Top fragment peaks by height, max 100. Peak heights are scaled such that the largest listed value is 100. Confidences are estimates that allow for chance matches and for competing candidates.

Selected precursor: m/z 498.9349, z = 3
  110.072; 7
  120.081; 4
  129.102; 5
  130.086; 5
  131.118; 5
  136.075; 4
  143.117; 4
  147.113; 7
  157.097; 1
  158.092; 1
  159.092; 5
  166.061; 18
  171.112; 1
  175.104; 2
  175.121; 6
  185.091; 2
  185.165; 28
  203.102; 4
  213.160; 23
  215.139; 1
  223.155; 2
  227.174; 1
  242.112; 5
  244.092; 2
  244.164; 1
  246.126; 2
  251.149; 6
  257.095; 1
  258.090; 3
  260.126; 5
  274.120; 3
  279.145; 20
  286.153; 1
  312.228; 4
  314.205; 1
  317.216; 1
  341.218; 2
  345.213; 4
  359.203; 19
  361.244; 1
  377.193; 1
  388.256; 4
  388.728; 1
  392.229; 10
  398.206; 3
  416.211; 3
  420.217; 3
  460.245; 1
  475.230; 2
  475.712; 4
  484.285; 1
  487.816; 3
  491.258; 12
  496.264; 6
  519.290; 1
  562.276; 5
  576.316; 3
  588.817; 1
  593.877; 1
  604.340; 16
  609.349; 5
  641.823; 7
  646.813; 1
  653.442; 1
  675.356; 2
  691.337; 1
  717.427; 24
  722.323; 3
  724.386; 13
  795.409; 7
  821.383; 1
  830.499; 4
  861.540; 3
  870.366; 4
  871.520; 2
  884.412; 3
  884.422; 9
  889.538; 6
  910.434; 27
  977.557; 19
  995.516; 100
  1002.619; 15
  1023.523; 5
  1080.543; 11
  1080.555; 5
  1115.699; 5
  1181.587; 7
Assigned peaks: 175.121 y1 +R, 359.203 y3 +PS, 496.264 y4 +H, 609.349 y5 +L, 795.409 y7 +GE, 398.206 y7++, 910.434 y8 +N(+0.98), 1023.523 y9 +I, 1080.543 y10 +G, 1181.587 y11 +T, 641.823 y12++ +T, 213.160 b2 +VL, 314.205 b3 +T, 158.092 y1-NH3, 185.165 a2, 242.112 internal-TTG-H2O, 260.126 internal-TTG, 110.072 imm H
Matches:
  VLTTGIN(+0.98)GELHPSR, probability 0.99
Mods: deamidation on N7
Error: -0.6 ppm
Backbone bonds with an ion: 10 of 13
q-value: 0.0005
Neutral mass: 1493.783 Da
Residues the ladder does not order: V1-L2, G8-E9, P12-S13

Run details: Species sampled: Arabidopsis thaliana. Sample conditions: strain: Col-0; material: root; treatment: biotin 150 µM, 1 h; extract: streptavidin pull-down of biotinylated proteins. Protease used: trypsin. The measurements were made on Q Exactive HF. Charge deconvolution was applied to those fragments whose charge was readable.